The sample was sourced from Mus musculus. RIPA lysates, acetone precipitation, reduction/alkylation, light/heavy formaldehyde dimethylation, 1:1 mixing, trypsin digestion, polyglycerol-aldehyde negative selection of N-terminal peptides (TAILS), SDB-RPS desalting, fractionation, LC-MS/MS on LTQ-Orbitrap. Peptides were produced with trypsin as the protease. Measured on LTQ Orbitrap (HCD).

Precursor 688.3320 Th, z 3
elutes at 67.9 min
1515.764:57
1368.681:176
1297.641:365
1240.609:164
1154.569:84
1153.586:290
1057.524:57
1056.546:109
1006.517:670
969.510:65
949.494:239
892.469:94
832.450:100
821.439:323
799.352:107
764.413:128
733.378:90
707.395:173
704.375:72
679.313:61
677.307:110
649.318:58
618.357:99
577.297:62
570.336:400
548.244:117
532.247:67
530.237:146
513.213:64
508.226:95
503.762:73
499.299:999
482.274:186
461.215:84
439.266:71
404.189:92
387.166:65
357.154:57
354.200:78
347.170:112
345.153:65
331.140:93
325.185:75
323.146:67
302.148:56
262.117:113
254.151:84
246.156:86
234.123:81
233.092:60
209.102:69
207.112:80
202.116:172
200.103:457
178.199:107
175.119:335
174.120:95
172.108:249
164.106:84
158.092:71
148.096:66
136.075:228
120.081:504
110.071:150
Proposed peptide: (+28.03)-GNFGGSFAGSFGGAGGHAPGVAR
Probability: 90%
Modified residues: dimethylation on the N-terminus
Monoisotopic mass: 2061.9769 Da
Precursor mass error: -1.3 ppm
Matched intensity: 77%
Bond coverage: 19 of 22
From protein: Heterogeneous nuclear ribonucleoprotein M (Hnrnpm, Q9D0E1)
Location: 627-649
Fragment matches:
| m/z | ion |
|---|---|
| 499.299 | y5 |
| 1006.517 | y12 |
| 120.081 | imm F |
| 200.103 | b2 |
| 570.336 | y6 |
| 1297.641 | y15 |
| 175.119 | y1 |
| 821.439 | y9 |
| 1153.586 | y13 |
| 172.108 | a2 |
| 949.494 | y11 |
| 482.274 | y5-17 |
| 1368.681 | y16 |
| 707.395 | y7 |
| 1240.609 | y14 |
| 110.071 | imm H |
| 530.237 | b6-18 |
| 764.413 | y8 |
| 548.244 | b6 |
| 262.117 | internal NF |
| 347.170 | b3 |
| 677.307 | b7-18 |
| 892.469 | y10 |
| 404.189 | b4 |
| 246.156 | y2 |
| 254.151 | internal PGV |
| 461.215 | b5 |
| 234.123 | internal NF-28 |
| 354.200 | y7^2+ |
| 325.185 | internal APGV |
| 503.762 | y12^2+ |
| 158.092 | y1-17 |
| 209.102 | internal HA |
| 323.146 | internal AGGH |
| 387.166 | b4-17 |
| 577.297 | y13^2+ |
| 649.318 | y15^2+ |
| 1515.764 | y17 |